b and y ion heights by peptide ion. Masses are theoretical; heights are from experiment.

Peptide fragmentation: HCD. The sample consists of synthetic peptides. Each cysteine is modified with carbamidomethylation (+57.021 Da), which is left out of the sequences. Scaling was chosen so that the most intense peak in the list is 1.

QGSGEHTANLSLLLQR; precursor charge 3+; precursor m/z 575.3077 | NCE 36
* 175.119:0.378 y1
* 186.087:0.044 b2
* 303.178:0.223 y2
* 416.262:0.674 y3
* 441.689:0.084 b9^2+
* 529.346:1.000 y4
* 642.430:0.810 y5
* 697.290:0.036 b7
* 697.891:0.112 y12^2+
* 729.462:0.887 y6
* 842.546:0.145 y7
* 956.589:0.293 y8
* 1027.626:0.191 y9
* 1128.674:0.132 y10

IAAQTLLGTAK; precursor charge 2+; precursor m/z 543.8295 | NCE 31
* 147.113:0.157 y1
* 185.128:1.000 b2
* 218.150:0.132 y2
* 256.166:0.162 b3
* 319.198:0.093 y3
* 376.219:0.462 y4
* 384.224:0.059 b4
* 416.250:0.054 y8^2+
* 485.272:0.067 b5
* 489.303:0.333 y5
* 598.356:0.046 b6
* 602.387:0.262 y6
* 703.435:0.711 y7
* 831.493:0.282 y8
* 902.531:0.822 y9
* 973.568:0.524 y10

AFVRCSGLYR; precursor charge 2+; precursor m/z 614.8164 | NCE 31
* 175.119:1.000 y1
* 219.113:0.620 b2
* 338.182:0.105 y2
* 474.282:0.079 b4
* 505.764:0.075 y8^2+
* 595.320:0.150 y5
* 755.350:0.671 y6
* 778.366:0.232 b7
* 891.451:0.755 b8
* 1054.514:0.534 b9

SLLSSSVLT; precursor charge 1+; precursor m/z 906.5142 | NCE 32
* 120.066:0.011 y1
* 201.123:1.000 b2
* 233.150:0.193 y2
* 314.207:0.633 b3
* 332.218:0.027 y3
* 401.239:0.486 b4
* 419.250:0.015 y4
* 488.271:0.151 b5
* 506.282:0.043 y5
* 575.304:0.163 b6
* 593.314:0.069 y6
* 674.372:0.163 b7
* 706.398:0.107 y7
* 787.456:0.043 b8

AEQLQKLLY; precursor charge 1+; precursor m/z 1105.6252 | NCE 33
* 201.087:0.135 b2
* 295.165:0.023 y2
* 329.146:1.000 b3
* 442.230:0.527 b4
* 536.344:0.265 y4
* 570.288:0.312 b5
* 664.403:0.064 y5
* 698.383:0.109 b6
* 777.487:0.022 y6
* 811.467:0.945 b7
* 924.551:0.344 b8

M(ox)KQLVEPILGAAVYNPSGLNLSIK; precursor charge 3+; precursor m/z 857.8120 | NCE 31
* 147.113:0.066 y1
* 260.197:0.043 y2
* 276.138:0.062 b2
* 347.229:0.109 y3
* 373.199:0.017 b6^2+
* 404.196:0.044 b3
* 421.726:0.212 b7^2+
* 460.313:0.053 y4
* 464.777:0.307 y9^2+
* 478.268:0.096 b8^2+
* 517.280:0.059 b4
* 521.798:0.043 y10^2+
* 534.810:0.137 b9^2+
* 563.320:0.537 b10^2+
* 574.356:0.104 y5
* 598.839:0.384 b11^2+
* 616.349:0.180 b5
* 634.358:0.332 b12^2+
* 683.892:0.045 b13^2+
* 687.440:0.031 y6
* 744.461:0.115 y7
* 745.391:0.233 b6
* 765.423:0.035 b14^2+
* 831.493:0.109 y8
* 842.444:0.024 b7
* 928.546:1.000 y9
* 955.528:0.190 b8
* 1042.589:0.390 y10
* 1068.612:0.073 b9
* 1125.634:0.042 b10
* 1196.671:0.045 b11
* 1205.652:0.481 y11
* 1267.708:0.102 b12
* 1304.721:0.156 y12
* 1366.776:0.069 b13
* 1375.758:0.080 y13
* 1446.795:0.020 y14
* 1503.817:0.067 y15

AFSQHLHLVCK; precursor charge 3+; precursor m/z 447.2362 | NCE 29
* 147.113:0.204 y1
* 219.113:0.154 b2
* 307.143:0.216 y2
* 328.681:0.034 y5^2+
* 385.223:0.037 y6^2+
* 406.212:0.080 y3
* 453.753:0.259 y7^2+
* 517.782:0.052 y8^2+
* 519.296:0.095 y4
* 561.298:1.000 y9^2+
* 571.262:0.028 b5
* 634.832:0.250 y10^2+
* 656.355:0.151 y5
* 769.439:0.070 y6
* 906.498:0.054 y7